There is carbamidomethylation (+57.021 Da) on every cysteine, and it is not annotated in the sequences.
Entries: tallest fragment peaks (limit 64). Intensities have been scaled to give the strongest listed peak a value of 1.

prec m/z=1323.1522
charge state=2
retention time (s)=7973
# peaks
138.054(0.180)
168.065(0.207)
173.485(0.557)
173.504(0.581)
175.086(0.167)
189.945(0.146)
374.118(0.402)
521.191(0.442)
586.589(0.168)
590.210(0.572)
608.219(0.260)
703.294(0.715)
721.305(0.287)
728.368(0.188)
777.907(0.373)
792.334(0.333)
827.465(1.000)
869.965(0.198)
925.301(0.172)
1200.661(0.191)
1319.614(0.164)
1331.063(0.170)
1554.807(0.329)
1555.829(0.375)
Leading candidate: (+42.01)-SDEFSLADALPEQSSAKPPAVTNTK (prob. 90%)
Mods: acetylation on the N-terminus
Theoretical neutral mass: 2644.2868 Da
Precursor error: +1.1 ppm
Share of listed intensity explained: 62%
From protein: MAPK-interacting and spindle-stabilizing protein-like (Mapk1ip1l, Q8BH93)
Location: 2-26
Organism: Mus musculus
Precursor neutral mass: 2644.290 Da
Assignments: y_8 = 827.47, y_12 = 1200.66, y_15 = 1554.81, y_15^2 = 777.91, y_17^2 = 869.97, b_3 = 374.12, b_4 = 521.19, b_5 = 608.22, b_6 = 721.31, b_7 = 792.33, b_5-H2O = 590.21, b_6-H2O = 703.29

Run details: Origin (species): Mus musculus. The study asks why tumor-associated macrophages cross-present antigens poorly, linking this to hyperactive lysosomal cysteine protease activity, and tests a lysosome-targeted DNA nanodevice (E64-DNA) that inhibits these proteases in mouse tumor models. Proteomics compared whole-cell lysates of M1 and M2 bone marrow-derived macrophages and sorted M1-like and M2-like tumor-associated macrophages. Cleavage enzyme: trypsin. Acquisition: HCD on Orbitrap Fusion Lumos.